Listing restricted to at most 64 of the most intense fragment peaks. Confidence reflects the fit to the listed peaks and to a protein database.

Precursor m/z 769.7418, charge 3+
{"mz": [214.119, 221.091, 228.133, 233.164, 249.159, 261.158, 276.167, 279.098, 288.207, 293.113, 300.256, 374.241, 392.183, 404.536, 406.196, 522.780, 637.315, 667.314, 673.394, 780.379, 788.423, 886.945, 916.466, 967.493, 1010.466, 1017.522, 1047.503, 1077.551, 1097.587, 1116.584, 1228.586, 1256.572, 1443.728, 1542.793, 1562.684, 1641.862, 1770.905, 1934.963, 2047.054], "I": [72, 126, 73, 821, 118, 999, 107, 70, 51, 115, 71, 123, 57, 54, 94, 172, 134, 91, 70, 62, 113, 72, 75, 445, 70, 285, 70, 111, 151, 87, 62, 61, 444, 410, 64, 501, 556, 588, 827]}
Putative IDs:
1. LFIYEVVGLGGDGRNENSLVR 0.99
Elemental formula: C102H163N29O32
Error: +0.7 ppm
Explained intensity: 71%
Cleavages seen: 9 of 20
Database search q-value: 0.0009
Observed mass: 2306.204 Da
Order not fixed by the main ion series: L1-F2, G8-L9, G10-D12, G13-L19, V20-R21
Assigned peaks: 261.158 (b2) | 2047.054 (y19) | 233.164 (a2) | 1770.905 (y17) | 1641.862 (y16) | 967.493 (y18^2) | 1443.728 (y14) | 1542.793 (y15) | 1017.522 (b19^2) | 522.780 (y9^2) | 637.315 (y12^2) | 374.241 (b3) | 293.113 (internal YE) | 406.196 (internal IYE) | 228.133 (internal GLG) | 392.183 (internal YEV)

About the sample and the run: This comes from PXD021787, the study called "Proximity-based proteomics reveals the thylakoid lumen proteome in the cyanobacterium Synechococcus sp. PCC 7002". The study's record names Synechococcus sp. and Picosynechococcus sp. PCC 7002. The enzyme used for digestion was trypsin. The spectra were recorded on Q Exactive HF-X. Fragment peaks have been charge-reduced to 1+ wherever their charge could be determined.